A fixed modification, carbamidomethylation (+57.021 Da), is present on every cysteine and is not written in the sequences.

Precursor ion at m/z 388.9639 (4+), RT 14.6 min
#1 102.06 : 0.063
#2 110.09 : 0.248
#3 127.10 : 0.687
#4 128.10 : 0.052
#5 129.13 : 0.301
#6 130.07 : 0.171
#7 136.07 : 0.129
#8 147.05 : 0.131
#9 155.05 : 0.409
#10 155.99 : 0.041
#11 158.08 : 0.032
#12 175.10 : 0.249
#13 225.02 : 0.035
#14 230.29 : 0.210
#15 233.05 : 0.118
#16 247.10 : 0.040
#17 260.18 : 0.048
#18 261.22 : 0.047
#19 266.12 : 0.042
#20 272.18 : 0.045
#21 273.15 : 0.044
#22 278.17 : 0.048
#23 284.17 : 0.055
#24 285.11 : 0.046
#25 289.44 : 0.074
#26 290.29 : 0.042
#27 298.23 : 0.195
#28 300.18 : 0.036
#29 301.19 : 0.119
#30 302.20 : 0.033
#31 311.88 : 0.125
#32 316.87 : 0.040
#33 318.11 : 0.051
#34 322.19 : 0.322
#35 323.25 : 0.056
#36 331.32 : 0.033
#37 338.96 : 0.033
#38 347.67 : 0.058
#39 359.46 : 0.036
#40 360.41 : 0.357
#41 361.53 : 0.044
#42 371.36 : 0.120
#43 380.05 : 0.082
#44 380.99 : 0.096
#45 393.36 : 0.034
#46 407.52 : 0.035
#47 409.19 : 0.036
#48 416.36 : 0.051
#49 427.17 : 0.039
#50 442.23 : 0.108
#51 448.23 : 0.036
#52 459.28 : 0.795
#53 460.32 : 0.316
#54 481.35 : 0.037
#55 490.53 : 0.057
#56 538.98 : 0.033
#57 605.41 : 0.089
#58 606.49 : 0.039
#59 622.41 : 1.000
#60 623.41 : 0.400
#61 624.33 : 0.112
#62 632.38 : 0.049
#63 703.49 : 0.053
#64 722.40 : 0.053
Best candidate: HKDELVKENEALK
Est. probability: 99%
Lower-ranked matches: nothing close
Modified residues: none
Molecular formula: C67H113N19O23
Precursor mass error: +0.5 ppm
Cleavages seen: 7 of 12
Source protein: MSP (Major sperm protein) domain-containing protein (TGME49_318160, A0A125YLG8)
Organism: Toxoplasma gondii
Precursor neutral mass: 1551.826 Da
Residues the ladder does not order: H1-K2, E4-V6, E8-E10
Identified fragments: y1 (147.05) | y2 (260.18) | y3 (331.32) | y6 (703.49) | y7^2+ (416.36) | b2 (266.12) | b3 (380.99) | b6 (722.40) | y1-18 (129.13) | y4-18 (442.23) | b5-18 (605.41) | H immonium (110.09) | b5-18 isotope (606.49)

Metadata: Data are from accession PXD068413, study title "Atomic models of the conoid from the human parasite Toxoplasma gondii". In terms of species, the sample is from Toxoplasma gondii. Proteolysis: trypsin. Acquisition instrument: Orbitrap Eclipse. Fragment tolerance: 0.5 m/z.